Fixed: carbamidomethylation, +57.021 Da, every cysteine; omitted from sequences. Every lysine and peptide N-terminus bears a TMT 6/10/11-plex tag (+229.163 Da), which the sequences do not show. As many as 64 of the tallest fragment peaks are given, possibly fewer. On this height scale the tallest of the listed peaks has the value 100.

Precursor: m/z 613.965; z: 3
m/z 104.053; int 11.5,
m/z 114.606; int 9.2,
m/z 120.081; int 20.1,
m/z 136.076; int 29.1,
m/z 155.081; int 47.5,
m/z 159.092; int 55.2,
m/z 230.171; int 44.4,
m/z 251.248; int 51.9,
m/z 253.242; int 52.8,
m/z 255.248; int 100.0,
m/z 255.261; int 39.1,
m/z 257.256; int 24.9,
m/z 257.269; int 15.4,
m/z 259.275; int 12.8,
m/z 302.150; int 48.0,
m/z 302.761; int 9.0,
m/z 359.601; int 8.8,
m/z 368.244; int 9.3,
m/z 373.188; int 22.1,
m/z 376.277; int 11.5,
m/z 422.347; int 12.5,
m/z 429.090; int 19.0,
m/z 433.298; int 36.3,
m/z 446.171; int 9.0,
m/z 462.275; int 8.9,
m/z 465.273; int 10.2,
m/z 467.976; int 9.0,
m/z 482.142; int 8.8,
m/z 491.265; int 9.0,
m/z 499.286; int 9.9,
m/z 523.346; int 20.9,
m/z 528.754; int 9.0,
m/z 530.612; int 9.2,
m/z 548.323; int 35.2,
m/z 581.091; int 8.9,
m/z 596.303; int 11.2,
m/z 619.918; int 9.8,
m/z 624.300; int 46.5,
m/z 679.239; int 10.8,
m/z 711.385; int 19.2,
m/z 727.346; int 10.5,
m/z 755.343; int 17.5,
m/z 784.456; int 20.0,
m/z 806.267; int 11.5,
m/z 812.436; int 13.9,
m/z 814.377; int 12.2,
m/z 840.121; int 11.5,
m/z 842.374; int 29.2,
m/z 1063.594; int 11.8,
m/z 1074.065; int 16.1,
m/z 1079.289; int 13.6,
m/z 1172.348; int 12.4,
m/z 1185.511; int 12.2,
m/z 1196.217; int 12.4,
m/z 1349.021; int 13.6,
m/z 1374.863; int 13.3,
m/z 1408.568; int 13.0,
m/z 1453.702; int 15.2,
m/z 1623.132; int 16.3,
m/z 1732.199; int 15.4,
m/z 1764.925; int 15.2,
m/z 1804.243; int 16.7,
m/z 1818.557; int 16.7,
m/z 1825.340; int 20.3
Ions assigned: 104.05 (immonium M) | 120.08 (immonium F) | 136.08 (immonium Y) | 159.09 (immonium W) | 230.17 (tag ion) | 376.28 (y1) | 433.30 (y2) | 548.32 (y3) | 596.30 (a3) | 624.30 (b3) | 711.39 (y4) | 727.35 (a4) | 755.34 (b4) | 812.44 (y5) | 814.38 (a5) | 842.37 (b5)
Peptide: FSCMSWTYDGK (confidence 99%)
PTMs: only the fixed ones
Formula: C77[13C]8H124N16[15N]2O23S2
Cleavages seen: 8 of 10
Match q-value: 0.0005
Residues whose order the peaks leave open: F1-C3

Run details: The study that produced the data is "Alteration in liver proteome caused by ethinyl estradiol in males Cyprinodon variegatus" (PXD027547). Sample from Cyprinodon variegatus. Sample details: run type: fraction series; material: liver; sex: male; TMT mix: 5 ethinyl estradiol 100 ng/L pools and 5 solvent control (DMSO) pools; time: 7 days exposure. Proteins were digested with trypsin. Mass spectrometer: LTQ Orbitrap Elite.